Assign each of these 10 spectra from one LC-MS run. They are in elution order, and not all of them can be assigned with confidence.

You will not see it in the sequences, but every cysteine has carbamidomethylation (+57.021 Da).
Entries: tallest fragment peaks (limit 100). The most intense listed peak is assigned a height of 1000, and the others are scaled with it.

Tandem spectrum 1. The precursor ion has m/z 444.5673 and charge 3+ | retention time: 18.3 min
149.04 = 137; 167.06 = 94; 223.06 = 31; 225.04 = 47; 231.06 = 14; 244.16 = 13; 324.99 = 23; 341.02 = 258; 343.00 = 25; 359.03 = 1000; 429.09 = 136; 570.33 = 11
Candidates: no confident match

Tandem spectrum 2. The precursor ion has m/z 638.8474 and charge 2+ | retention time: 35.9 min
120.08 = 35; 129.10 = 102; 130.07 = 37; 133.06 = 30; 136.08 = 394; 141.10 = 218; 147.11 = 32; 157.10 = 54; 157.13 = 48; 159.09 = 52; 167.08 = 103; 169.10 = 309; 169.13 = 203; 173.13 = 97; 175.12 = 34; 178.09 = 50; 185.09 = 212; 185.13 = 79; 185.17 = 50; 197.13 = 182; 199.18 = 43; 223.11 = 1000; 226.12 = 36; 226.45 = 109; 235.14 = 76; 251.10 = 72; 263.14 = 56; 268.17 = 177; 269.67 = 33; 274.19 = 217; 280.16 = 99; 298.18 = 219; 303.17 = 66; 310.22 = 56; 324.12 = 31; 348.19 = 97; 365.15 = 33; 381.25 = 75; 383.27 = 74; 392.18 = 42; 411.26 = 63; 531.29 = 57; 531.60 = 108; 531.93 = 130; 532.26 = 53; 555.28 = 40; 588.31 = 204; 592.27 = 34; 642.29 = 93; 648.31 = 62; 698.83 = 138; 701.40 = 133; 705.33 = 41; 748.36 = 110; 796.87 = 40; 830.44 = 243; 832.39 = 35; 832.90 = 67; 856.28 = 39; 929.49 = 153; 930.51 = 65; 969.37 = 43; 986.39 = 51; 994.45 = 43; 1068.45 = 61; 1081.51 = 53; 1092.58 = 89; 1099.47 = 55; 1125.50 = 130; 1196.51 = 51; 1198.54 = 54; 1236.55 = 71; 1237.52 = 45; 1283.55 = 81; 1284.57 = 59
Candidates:
1) IAYVEIGAADVR 99%
Ion assignments:
136.08	immonium Y
157.13	a2
175.12	y1
185.13	b2
274.19	y2
348.19	b3
392.18	internal-YVE
531.29	y5
588.31	y6
701.40	y7
830.44	y8
929.49	y9
1092.58	y10

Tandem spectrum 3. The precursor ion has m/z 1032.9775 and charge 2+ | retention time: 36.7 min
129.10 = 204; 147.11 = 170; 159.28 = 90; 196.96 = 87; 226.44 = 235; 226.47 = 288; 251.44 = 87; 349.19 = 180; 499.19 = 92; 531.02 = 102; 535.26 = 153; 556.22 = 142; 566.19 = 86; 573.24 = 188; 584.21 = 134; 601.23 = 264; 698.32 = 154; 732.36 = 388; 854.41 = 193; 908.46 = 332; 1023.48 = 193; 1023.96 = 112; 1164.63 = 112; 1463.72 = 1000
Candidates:
1) GNADGWPDTKNPLYADAMK picked at isotope +1 90%
Ion assignments:
129.10	y1-H2O
147.11	y1
349.19	y3
535.26	y5
573.24	a6
584.21	b6-NH3
601.23	b6
698.32	y6
732.36	y13++
908.46	y8
1023.48	p-H2O++
1023.96	p-NH3++
1463.72	y13

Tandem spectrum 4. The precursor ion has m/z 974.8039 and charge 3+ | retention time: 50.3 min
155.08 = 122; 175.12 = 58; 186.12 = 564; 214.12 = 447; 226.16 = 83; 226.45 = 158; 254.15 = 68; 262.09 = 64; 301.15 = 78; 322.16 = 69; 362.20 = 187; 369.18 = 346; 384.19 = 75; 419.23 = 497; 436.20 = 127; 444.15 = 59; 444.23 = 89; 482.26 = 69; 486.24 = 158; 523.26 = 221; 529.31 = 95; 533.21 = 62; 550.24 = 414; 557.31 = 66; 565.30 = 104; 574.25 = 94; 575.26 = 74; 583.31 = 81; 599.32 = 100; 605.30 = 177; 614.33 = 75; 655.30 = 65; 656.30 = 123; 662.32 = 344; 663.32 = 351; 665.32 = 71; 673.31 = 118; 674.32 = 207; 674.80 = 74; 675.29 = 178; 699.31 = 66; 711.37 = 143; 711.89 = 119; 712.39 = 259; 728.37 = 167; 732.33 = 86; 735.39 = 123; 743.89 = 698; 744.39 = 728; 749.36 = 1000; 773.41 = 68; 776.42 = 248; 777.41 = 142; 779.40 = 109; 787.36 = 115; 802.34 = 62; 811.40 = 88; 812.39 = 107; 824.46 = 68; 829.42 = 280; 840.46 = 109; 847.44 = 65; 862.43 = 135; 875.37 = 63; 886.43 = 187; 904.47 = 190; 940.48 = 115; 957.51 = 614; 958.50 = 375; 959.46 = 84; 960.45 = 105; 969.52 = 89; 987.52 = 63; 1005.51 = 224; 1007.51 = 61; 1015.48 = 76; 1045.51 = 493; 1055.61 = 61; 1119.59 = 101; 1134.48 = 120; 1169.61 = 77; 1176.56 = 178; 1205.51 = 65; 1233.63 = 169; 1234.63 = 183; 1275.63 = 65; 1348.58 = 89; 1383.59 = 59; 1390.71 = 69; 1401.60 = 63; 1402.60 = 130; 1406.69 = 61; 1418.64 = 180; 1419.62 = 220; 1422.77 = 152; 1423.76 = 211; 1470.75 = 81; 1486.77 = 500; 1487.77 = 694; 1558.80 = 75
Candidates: no confident match

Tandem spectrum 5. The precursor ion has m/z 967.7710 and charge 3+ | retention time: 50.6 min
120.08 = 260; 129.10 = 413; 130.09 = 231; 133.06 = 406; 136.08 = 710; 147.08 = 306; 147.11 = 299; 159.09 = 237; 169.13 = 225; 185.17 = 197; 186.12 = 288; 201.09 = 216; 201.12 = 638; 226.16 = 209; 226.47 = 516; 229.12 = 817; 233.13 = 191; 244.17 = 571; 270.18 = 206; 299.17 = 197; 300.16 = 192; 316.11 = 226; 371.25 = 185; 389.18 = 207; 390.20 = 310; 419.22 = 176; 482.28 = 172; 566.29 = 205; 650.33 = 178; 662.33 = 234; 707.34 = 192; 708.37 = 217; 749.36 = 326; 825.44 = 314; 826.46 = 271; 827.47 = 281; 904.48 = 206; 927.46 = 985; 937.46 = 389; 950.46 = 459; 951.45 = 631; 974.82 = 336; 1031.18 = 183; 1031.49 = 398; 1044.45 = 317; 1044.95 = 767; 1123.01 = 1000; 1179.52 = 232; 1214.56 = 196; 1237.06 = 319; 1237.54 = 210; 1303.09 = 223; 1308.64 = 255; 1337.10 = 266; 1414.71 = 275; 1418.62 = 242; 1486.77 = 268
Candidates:
1) VEAEDLGVYYCFQ(-nh3)ASHVPWTFGGGTK 35%
Ion assignments:
120.08	immonium F
129.10	y1-H2O
130.09	y1-NH3
136.08	immonium Y
147.11	y1
159.09	immonium W
201.12	a2
229.12	b2
270.18	internal-LGV
300.16	b3
316.11	internal-AED
419.22	y5
566.29	y6
950.46	y9
1044.95	y18++
1123.01	y20++
1237.06	y22++
1337.10	y24++

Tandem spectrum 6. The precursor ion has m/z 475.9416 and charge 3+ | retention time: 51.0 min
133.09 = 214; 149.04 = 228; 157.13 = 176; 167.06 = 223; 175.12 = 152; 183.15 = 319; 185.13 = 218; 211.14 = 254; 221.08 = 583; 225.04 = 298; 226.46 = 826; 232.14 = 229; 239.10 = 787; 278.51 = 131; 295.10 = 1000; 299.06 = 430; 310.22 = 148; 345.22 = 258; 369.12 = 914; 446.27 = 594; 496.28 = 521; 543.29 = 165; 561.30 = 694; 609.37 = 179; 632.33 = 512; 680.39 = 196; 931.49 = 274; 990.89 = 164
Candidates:
1) IAPLVGELADTLGR picked at isotope +1 99%
Ion assignments:
157.13	a2
175.12	y1
185.13	b2
232.14	y2
345.22	y3
446.27	y4
496.28	internal-PLVGE
543.29	y5-H2O
561.30	y5
632.33	y6
680.39	b7
931.49	y9

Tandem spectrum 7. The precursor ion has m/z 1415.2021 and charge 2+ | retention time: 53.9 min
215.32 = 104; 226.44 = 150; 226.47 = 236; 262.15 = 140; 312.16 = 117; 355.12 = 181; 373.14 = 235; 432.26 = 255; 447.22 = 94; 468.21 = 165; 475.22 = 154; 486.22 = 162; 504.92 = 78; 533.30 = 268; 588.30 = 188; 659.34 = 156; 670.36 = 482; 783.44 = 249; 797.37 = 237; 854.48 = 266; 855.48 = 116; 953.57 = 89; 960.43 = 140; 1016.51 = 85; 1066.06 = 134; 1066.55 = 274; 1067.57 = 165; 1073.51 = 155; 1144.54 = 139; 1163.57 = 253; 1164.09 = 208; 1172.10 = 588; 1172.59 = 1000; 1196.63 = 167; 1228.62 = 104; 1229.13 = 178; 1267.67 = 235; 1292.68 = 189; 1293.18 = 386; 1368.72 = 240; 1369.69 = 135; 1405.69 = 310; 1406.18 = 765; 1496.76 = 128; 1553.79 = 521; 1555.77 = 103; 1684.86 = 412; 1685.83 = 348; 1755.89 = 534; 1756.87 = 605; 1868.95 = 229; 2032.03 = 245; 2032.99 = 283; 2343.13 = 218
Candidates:
1) EDGALPDVYIAMGQTAENVALHTGISR picked at isotope +1 99%
Ion assignments:
262.15	y2
312.16	internal-PDV
355.12	b4-H2O
373.14	b4
432.26	y4
468.21	b5-H2O
475.22	internal-PDVY
486.22	b5
533.30	y5
588.30	internal-PDVYI
670.36	y6
783.44	y7
797.37	b8
854.48	y8
960.43	b9
1016.51	y19++
1066.06	y20++
1066.55	y20++ M+1
1067.57	y10
1073.51	b10
1144.54	b11
1163.57	y22-NH3++
1172.10	y22++
1196.63	y11
1228.62	y23++
1229.13	y23++ M+1
1267.67	y12
1292.68	y25++
1293.18	y25++ M+1
1368.72	y13
1405.69	p-H2O++
1406.18	p-NH3++
1496.76	y14
1553.79	y15
1684.86	y16
1755.89	y17
1868.95	y18
2032.03	y19
2343.13	y22

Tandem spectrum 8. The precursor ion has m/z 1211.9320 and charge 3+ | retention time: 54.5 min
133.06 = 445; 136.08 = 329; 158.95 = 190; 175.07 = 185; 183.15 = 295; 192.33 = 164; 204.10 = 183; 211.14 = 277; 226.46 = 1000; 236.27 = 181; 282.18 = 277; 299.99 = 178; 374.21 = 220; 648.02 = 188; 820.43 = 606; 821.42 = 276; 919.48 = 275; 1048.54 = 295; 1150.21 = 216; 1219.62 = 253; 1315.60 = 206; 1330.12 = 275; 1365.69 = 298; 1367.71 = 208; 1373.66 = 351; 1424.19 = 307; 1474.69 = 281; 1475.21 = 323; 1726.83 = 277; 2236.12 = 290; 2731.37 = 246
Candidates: unassigned

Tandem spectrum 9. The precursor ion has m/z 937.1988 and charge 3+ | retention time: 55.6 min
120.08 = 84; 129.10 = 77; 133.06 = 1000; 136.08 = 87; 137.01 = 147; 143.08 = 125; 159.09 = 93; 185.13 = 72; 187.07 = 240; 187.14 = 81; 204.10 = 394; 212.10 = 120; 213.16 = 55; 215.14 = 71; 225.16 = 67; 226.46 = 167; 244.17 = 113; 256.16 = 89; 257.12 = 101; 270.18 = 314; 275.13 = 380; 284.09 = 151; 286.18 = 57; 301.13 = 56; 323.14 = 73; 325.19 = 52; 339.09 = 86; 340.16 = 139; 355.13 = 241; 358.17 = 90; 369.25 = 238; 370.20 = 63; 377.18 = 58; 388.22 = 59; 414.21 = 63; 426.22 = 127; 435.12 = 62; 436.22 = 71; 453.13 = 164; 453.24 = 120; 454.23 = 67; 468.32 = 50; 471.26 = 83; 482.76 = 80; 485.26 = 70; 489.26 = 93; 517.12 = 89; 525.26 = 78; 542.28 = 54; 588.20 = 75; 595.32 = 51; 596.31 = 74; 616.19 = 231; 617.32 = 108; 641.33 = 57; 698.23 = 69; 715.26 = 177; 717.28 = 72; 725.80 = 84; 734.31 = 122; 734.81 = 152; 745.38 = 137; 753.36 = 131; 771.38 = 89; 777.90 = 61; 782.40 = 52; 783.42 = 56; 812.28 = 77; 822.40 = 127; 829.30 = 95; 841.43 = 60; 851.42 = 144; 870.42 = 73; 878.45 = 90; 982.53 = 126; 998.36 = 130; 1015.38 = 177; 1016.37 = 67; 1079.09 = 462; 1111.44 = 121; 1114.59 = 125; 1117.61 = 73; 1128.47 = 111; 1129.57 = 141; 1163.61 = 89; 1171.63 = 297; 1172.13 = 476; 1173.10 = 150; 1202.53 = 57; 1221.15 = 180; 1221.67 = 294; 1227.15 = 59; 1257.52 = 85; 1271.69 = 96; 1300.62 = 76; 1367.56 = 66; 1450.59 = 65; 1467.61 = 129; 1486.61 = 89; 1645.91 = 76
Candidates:
1) GVLVVNAPTSNIHSAAEHAIALLLATAR 45%
Ion assignments:
129.10	a2
270.18	b3
369.25	b4
468.32	b5
982.53	b20-H2O++
1079.09	y21++
1114.59	y22++
1171.63	y23++
1172.13	y23++ M+1
1221.15	y24++

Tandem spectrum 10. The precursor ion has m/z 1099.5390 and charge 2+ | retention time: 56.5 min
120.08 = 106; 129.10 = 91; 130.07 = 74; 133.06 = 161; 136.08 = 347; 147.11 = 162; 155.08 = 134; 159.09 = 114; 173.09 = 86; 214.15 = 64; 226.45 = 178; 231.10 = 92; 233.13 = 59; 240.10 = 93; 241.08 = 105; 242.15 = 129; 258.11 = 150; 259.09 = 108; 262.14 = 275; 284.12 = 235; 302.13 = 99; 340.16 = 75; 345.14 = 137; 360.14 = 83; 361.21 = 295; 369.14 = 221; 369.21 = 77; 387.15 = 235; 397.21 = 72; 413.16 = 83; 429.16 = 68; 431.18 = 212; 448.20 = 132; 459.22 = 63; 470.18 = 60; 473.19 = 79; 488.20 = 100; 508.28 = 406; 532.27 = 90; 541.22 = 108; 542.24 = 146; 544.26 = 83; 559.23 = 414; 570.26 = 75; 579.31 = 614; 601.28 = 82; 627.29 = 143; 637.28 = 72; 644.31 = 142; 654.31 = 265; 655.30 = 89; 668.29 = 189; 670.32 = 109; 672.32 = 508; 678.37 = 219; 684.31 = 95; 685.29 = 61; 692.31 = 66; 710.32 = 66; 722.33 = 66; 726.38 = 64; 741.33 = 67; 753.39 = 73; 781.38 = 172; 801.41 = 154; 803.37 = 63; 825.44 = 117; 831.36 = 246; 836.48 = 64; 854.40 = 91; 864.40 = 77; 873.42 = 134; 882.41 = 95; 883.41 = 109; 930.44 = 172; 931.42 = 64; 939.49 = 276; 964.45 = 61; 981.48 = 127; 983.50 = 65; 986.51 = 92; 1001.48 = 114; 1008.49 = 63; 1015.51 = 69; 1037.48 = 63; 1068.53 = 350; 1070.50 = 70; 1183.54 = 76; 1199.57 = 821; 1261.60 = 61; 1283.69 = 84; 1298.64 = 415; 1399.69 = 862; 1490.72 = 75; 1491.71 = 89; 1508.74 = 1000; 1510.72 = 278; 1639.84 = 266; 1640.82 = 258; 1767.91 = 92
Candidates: no reliable match

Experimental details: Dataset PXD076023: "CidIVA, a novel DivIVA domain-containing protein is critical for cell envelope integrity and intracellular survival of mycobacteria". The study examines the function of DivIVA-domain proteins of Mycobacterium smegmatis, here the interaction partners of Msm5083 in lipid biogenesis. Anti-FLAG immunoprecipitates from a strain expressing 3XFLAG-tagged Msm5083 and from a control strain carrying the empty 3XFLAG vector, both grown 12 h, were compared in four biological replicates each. FLAG immunoprecipitation from cell lysates; reduction with TCEP, alkylation with iodoacetamide, trypsin digestion 16 h at 37 °C, C18 cleanup; LC-MS/MS on Orbitrap, Proteome Discoverer results. Enzymatic digestion was performed using trypsin. Instrument: orbitrap (fragmentation by HCD).